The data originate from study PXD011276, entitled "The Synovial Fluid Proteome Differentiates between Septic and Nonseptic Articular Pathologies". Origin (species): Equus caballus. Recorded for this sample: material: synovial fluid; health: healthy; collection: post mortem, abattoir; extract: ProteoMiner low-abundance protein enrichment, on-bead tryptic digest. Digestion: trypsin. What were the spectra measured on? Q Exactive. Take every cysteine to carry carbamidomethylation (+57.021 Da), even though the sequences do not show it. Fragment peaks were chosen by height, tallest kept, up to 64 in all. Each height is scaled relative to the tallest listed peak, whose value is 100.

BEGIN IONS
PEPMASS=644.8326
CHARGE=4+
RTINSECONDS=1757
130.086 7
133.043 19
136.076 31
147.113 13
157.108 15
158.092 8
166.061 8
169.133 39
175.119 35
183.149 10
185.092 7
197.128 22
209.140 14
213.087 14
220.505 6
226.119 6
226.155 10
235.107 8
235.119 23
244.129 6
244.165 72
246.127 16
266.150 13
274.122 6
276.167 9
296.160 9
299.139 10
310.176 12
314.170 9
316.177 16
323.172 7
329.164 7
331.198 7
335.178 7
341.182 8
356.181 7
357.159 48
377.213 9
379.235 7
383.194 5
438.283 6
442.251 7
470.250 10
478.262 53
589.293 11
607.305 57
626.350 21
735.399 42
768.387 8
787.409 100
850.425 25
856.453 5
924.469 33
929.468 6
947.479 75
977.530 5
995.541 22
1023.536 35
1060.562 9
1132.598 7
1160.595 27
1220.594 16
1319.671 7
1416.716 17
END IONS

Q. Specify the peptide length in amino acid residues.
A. Length: 22 residues.

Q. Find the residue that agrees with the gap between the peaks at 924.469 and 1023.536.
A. gap=99.067; residue=valine (V); residue mass=99.068

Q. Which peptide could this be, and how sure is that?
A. {"RPIAFSDHVHPVCLPDKETTTR": "very high"}

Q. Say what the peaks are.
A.
ion	m/z
imm(C(cam))	133.043
y1-H2O+	157.108
y1-NH3+	158.092
int PV-CO	169.133
y1+	175.119
int PD-CO	185.092
int PV	197.128
int PD	213.087
int FS	235.107
int HP	235.119
int DK	244.129
int CL-CO	246.127
int CL	274.122
y2+	276.167
int PDK	341.182
int PVC	357.159
y3+	377.213
b4+	438.283
y4+	478.262
y5-H2O+	589.293
y5+	607.305
y6+	735.399
y13-H2O++	768.387
b7+	787.409
y7+	850.425
b8+	924.469
y8-H2O+	929.468
y8+	947.479
a9+	995.541
b9+	1023.536
y9+	1060.562
a10+	1132.598
b10+	1160.595
y10+	1220.594
y11+	1319.671
y12+	1416.716

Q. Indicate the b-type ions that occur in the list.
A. b4, b7, b8, b9 and b10.

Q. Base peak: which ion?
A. The signal at m/z 787.409 corresponds to b7+, namely the first 7 residues (RPIAFSD), charge 1+.